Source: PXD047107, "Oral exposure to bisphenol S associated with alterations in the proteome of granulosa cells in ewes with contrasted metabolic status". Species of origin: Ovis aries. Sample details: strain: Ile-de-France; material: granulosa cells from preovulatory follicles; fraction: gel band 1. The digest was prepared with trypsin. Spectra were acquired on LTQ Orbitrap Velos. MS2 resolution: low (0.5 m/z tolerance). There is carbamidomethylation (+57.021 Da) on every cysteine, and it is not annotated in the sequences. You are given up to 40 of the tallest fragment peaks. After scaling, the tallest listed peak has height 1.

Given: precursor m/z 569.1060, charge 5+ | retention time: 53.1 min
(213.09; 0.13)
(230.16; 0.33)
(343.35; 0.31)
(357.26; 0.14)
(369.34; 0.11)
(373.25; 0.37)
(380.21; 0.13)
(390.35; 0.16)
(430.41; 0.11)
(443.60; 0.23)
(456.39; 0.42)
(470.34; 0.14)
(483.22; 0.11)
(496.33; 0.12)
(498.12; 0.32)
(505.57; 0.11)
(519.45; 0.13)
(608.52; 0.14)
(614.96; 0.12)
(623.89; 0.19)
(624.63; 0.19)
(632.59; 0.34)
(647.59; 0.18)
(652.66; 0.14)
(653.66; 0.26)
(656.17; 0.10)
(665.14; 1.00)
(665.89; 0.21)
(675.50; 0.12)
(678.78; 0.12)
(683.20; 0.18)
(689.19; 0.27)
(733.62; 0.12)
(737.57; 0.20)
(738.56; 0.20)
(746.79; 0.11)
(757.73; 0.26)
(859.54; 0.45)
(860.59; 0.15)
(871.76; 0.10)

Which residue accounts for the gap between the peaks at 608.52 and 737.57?
The gap amounts to 129.05; the matching residue is glutamate (E) at residue mass 129.04.

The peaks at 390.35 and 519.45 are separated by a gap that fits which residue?
The difference is 129.10, which corresponds to glutamate (E), residue mass 129.04.

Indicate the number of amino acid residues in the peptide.
Residues: 24.

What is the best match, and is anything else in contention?
LKRPIEFSEYIHPVCLPDKETAAK, 0.99

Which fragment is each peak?
369.34: b6^2; 373.25: y4-17; 390.35: y4; 430.41: y8^2; 519.45: y5; 608.52: b5; 632.59: b10^2; 665.14: y12^2; 689.19: b11^2; 733.62: y13^2; 737.57: b6; 757.73: b12^2; 859.54: y8; 860.59: y8 isotope; 871.76: y15^2